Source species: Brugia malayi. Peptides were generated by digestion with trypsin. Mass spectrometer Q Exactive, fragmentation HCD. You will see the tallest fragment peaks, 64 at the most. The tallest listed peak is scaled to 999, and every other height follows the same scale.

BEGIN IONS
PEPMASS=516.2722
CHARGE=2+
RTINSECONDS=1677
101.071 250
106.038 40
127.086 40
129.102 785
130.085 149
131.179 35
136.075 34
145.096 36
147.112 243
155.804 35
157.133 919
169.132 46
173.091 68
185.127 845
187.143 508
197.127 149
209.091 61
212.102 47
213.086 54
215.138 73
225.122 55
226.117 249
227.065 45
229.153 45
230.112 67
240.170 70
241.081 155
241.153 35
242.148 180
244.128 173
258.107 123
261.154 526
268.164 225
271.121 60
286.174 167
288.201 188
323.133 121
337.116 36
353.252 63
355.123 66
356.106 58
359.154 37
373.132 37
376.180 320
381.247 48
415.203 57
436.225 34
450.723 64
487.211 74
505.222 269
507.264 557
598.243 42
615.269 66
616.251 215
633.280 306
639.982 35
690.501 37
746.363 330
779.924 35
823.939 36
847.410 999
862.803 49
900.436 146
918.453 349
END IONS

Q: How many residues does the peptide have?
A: Number of residues: 9.

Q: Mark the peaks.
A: y1 = 147.11, y2 = 261.15, y3 = 376.18, y4 = 505.22, y5 = 633.28, y6 = 746.36, y7 = 847.41, y8 = 918.45, b2 = 185.13, b3 = 286.17, y1-18 = 129.10, y1-17 = 130.09, y2-17 = 244.13, y3-17 = 359.15, y4-18 = 487.21, y5-18 = 615.27, y5-17 = 616.25, y7-18^2 = 415.20, y8-18 = 900.44, y8-18^2 = 450.72, b3-18 = 268.16, b4-18 = 381.25, a2 = 157.13, precursor-18^2 = 507.26, internal-AT-28 = 145.10, internal-AT = 173.09, internal-TL-28 = 187.14, internal-TL-18 = 197.13, internal-TL = 215.14, internal-QE-28 = 230.11, internal-LQ = 242.15, internal-QE = 258.11, internal-QED-18 = 355.12, internal-QED = 373.13, immonium Q = 101.07

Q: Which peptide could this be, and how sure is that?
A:
- IATLQEDNK [confident]

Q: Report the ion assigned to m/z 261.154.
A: That peak, m/z 261.154, is y2: the last 2 residues (NK), charge 1+.

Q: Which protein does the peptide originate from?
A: Major antigen, putative (Bma-lfi-1.1, A0A4E9FCT2), residues 552 to 560; number of other genes with the same peptide: 1.

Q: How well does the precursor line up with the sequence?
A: With a calculated m/z of 516.2720, the error comes to +0.3 ppm.

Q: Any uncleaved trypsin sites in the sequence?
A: The peptide contains none.